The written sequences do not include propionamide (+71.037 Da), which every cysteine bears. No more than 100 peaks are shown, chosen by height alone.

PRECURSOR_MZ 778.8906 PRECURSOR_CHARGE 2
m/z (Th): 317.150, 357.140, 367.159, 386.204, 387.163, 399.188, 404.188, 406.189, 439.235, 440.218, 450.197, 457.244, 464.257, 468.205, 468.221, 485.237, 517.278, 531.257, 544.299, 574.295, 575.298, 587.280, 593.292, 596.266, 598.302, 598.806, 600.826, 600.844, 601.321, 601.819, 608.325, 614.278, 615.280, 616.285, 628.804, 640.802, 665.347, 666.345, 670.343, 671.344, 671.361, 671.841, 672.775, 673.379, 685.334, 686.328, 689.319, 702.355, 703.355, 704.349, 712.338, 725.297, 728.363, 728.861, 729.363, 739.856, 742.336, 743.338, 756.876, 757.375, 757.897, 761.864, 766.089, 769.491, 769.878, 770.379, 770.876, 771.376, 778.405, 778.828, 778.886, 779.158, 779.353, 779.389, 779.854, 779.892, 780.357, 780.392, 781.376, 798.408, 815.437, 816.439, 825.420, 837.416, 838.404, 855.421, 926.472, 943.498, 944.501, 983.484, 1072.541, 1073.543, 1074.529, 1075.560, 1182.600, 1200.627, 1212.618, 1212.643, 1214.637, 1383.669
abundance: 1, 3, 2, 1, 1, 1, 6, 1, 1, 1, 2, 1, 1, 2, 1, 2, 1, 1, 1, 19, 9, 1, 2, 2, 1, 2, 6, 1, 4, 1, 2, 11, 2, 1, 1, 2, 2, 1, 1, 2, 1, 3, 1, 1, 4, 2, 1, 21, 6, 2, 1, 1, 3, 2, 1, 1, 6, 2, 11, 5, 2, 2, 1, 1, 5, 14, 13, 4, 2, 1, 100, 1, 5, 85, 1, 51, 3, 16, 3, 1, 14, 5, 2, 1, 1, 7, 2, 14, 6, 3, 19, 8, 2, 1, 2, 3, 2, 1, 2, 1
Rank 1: (+26.02)-SNEKEQLQGLNDR
Assignment confidence: probable, 85%
Other candidates: none of these [unlikely, 15%]
Theoretical neutral mass: 1555.7590 Da | Mass error: +4.9 ppm | Bonds covered: 9 of 12 | Organism: Homo sapiens | Precursor neutral mass: 1555.767 Da | Stretches of unproven order: S1-N2, N11-R13
Matched peaks:
b3 357.140
internal KEQ 386.204
y3-NH3 387.163
y3 404.188
a4 457.244
b4-NH3 468.205
b4 485.237
y4 517.278
y5 574.295
y5 isotope 575.298
b5-H2O 596.266
y10++ 600.826
b5 614.278
b5 isotope 615.280
b5 2nd isotope 616.285
y11++ 665.347
y6-NH3 685.334
y6 702.355
y6 isotope 703.355
b6 742.336
b6 isotope 743.338
parent-H2O++ 769.878
parent-NH3++ 770.379
parent-NH3++ isotope 770.876
parent-NH3++ 2nd isotope 771.376
parent++ 778.886
parent++ isotope 779.389
parent++ 2nd isotope 779.892
parent++ 3rd isotope 780.392
y7-NH3 798.408
y7 815.437
y7 isotope 816.439
b7-H2O 837.416
b7-NH3 838.404
b7 855.421
y8-NH3 926.472
y8 943.498
y8 isotope 944.501
b8 983.484
y9 1072.541
y9 isotope 1073.543
y10 1200.627

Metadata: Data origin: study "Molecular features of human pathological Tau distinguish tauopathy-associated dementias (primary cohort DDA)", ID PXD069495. Organism of origin: Homo sapiens. Recorded for this sample: material: cerebral cortex; clinical group: Alzheimer disease; extract: sarkosyl-insoluble fraction. Protease: trypsin. Instrument = timsTOF Pro.